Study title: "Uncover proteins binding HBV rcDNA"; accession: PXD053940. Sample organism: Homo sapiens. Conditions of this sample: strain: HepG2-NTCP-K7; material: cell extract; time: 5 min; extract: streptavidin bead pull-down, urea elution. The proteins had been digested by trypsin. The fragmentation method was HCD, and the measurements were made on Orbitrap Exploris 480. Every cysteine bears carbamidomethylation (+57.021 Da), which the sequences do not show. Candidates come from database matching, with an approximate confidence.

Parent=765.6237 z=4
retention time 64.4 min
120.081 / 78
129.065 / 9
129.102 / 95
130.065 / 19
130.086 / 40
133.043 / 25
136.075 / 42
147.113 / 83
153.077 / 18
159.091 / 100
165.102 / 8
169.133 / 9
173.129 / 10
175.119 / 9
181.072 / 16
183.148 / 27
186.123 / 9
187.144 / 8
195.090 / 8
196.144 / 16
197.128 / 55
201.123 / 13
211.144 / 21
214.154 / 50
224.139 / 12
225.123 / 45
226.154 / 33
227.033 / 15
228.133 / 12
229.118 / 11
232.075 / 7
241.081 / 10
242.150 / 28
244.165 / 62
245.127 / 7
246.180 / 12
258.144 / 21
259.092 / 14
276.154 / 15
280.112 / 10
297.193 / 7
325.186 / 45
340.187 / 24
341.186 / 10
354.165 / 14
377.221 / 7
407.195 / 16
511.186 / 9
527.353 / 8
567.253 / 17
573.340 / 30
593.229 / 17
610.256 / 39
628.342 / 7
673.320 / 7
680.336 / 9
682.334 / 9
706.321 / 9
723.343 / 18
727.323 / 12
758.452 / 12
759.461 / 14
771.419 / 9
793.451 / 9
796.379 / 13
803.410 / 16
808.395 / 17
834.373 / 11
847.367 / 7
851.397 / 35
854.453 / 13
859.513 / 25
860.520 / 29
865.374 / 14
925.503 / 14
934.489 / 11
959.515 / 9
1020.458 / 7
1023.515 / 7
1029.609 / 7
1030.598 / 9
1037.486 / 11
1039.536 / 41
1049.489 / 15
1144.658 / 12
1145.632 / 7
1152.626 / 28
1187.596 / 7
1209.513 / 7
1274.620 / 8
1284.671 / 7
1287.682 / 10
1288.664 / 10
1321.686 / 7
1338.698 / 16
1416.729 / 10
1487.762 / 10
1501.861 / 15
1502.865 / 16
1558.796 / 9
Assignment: QLEESASHLACFQAAESQLRPWLMEK
Match confidence: 0.90
Competing matches: -
Mods: only the fixed ones | Elemental formula: C133H207N37O42S2 | Theoretical neutral mass: 3058.4641 Da | Precursor error: +0.5 ppm | Matched intensity: 38% | Backbone bonds with an ion: 10 of 25 | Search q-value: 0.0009 | Protein: Microtubule-actin cross-linking factor 1, isoforms 1/2/3/4/5 (MACF1, Q9UPN3) | Residues: 4571-4596 | Organism: Homo sapiens | Neutral mass: 3058.466 Da | Order taken from the database: Q1-L2, E3-Q13, S17-L19, P21-L23
Assigned peaks: 147.113 (y1), 276.154 (y2), 407.195 (y3), 803.410 (y6), 959.515 (y7), 1287.682 (y10), 1416.729 (y11), 1487.762 (y12), 1558.796 (y13), 242.150 (b2), 129.102 (y1-18), 130.086 (y1-17), 258.144 (y2-18), 224.139 (b2-18), 225.123 (b2-17), 354.165 (b3-17), 727.323 (b7-18), 865.374 (b8-17), 1049.489 (b10-17), 1209.513 (b11-17), 214.154 (a2), 120.081 (imm. F), 133.043 (imm. C(cam)), 159.091 (imm. W)